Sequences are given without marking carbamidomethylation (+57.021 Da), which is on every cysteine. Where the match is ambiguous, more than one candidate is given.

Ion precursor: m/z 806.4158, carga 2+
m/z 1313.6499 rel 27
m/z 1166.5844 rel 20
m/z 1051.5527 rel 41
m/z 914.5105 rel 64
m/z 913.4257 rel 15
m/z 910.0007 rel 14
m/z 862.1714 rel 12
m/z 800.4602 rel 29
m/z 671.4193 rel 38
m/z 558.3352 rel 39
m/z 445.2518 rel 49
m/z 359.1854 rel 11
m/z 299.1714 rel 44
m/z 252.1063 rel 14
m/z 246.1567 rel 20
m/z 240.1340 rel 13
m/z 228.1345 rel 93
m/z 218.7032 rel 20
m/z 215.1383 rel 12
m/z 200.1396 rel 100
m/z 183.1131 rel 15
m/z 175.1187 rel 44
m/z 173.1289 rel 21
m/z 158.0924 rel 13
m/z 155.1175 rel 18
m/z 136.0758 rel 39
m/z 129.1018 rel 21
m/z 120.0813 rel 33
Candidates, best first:
* NLAFDHNELIAQAR - 0.99
PTMs: none | Bonds covered: 11 of 13 | Protein: NUDIX-family hydrolase (PMI2395, B4EW83) | Organism: Proteus mirabilis | Measured neutral mass: 1610.817 Da | Order not fixed by the main ion series: N1-L2, A11-Q12
Explained peaks: 175.1187 (y1 +R); 246.1567 (y2 +A); 445.2518 (y4 +AQ); 558.3352 (y5 +I); 671.4193 (y6 +L); 800.4602 (y7 +E); 914.5105 (y8 +N); 1051.5527 (y9 +H); 1166.5844 (y10 +D); 1313.6499 (y11 +F); 228.1345 (b2 +NL); 299.1714 (b3 +A); 158.0924 (y1-NH3); 200.1396 (a2); 120.0813 (immonium F)

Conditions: The study covers Candida albicans and Proteus mirabilis HI4320. The sample: strain: HI4320; medium: KBM cell culture medium; treatment: none (unconditioned medium); time: 5 h. The protein sample was treated with trypsin for digestion. For these measurements the instrument was Q Exactive HF.